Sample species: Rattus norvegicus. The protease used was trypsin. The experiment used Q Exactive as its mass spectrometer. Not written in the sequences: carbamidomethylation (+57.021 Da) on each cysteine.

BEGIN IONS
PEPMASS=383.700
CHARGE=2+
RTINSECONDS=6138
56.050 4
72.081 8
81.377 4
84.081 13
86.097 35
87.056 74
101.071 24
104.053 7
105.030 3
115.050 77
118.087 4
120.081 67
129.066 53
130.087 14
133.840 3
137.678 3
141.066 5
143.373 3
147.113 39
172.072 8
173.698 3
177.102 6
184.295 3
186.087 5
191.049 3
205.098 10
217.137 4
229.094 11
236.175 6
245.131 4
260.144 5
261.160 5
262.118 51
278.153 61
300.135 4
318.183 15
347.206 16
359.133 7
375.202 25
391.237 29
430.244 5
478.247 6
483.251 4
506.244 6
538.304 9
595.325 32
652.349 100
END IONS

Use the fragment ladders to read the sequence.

Precursor: m/z 383.700; charge: 2+; neutral mass: 765.385 Da.

With water plus a proton (19.018) as the starting point, the y ladder from the C-terminus reads:
y1 147.113: +128.095 = K
y2 278.153: +131.040 = M
y3 391.237: +113.084 = L/I
y4 538.304: +147.067 = F
y5 595.325: +57.021 = G
y6 652.349: +57.024 = G
Subtracting the last y ion from MH+: 114.04 = possibly N, or G + G

b series (read from the N-terminus; start 1.007, a proton):
b ion 115.050: +114.043 = possibly N, or G + G
b ion 172.072: +57.022 = G
b ion 229.094: +57.022 = G

Putting the steps together: <114.043>GGFLMK. This is not a full sequence. Each L may be isoleucine.

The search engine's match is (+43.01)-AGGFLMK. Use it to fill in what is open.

114.043 Da is (+43.01)-A, whose residues add up to 114.043.
Peptide mass: 765.384 Da (calculated).

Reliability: fairly confident, 85%
Marked peaks:
m/z 84.08: K-NH3 immonium
m/z 86.10: L/I immonium
m/z 87.06: a1
m/z 104.05: M immonium
m/z 115.05: b1
m/z 120.08: F immonium
m/z 130.09: y1-NH3
m/z 147.11: y1
m/z 172.07: b2
m/z 177.10: int. GF-CO
m/z 205.10: int. GF
m/z 217.14: int. LM-CO
m/z 229.09: b3
m/z 245.13: int. LM
m/z 260.14: y2-H2O
m/z 261.16: int. FL
m/z 262.12: int. GGF
m/z 278.15: y2
m/z 318.18: int. GFL
m/z 375.20: int. GGFL
m/z 391.24: y3
m/z 538.30: y4
m/z 595.33: y5
m/z 652.35: y6